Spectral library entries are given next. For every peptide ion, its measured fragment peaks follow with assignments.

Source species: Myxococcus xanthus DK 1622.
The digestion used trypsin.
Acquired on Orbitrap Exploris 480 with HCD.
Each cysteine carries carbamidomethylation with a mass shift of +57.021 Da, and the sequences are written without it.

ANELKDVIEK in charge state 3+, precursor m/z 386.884
	254.15:97
	257.14:367
	271.18:57
	276.16:256 [y2+]
	285.13:312
	288.20:100
	294.15:65
	294.65:149
	296.11:54
	322.19:55
	327.21:70
	329.70:129
	330.17:68
	338.18:55
	342.16:122
	358.21:64
	366.22:70 [y6++]
	369.19:89
	375.24:129
	377.72:88
	380.21:75
	383.20:53
	389.25:390 [y3+]
	422.76:135 [y7++]
	442.74:151
	451.23:66
	453.73:61
	456.28:55
	468.25:72
	470.31:52
	471.25:63
	471.76:96
	472.22:52
	478.28:373 [y8-H2O++]
	485.28:83
	487.28:93 [y8++]
	488.32:727 [y4+]
	498.30:82
	501.25:108
	518.30:83
	521.32:84
	526.79:122
	535.79:274 [y9-NH3++]
	544.30:267 [y9++]
	547.27:101
	553.32:101
	569.34:203
	570.33:56
	588.29:59
	589.34:116
	601.29:71
	603.34:248 [y5+]
	624.36:52
	625.35:55
	635.39:999
	648.34:364
	654.31:101 [b6-NH3+]
	660.36:112
	731.44:147 [y6+]
	732.43:70
	747.42:261
	748.43:92
	800.37:88
	844.52:105 [y7+]
Estimated probability: 0.99

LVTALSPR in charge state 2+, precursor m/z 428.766
	253.17:70
	255.15:78 [y2-NH3+]
	257.14:52
	258.14:62
	270.19:44
	272.17:63 [y2+]
	285.13:59
	288.20:39
	297.16:41
	298.14:104
	306.16:38
	314.17:67
	317.22:77
	324.99:40
	341.02:613
	343.00:39
	352.20:44
	359.03:999
	359.20:112 [y3+]
	363.22:49 [y7-H2O++]
	364.23:127
	384.23:34
	400.27:37
	411.22:33
	413.23:43
	419.21:39
	419.76:39 [p-H2O++]
	420.25:36 [p-NH3++]
	441.73:57
	446.26:61
	460.25:53
	472.29:184 [y4+]
	482.27:128
	492.25:145
	509.78:45
	517.31:208
	540.27:71
	541.79:69
	542.28:55
	543.32:163 [y5+]
	554.30:35
	559.34:46
	571.31:36
	583.32:71
	587.30:40
	596.39:73
	611.32:392
	630.38:332
	644.37:968 [y6+]
	654.36:33
	662.36:68
	681.48:36
	682.37:68
	710.38:167
	718.37:75
	726.36:75
	741.41:37
	742.36:128
	743.46:56
	757.42:57
	759.42:280
	818.44:66
	819.46:40
	882.45:90
Estimated probability: 0.99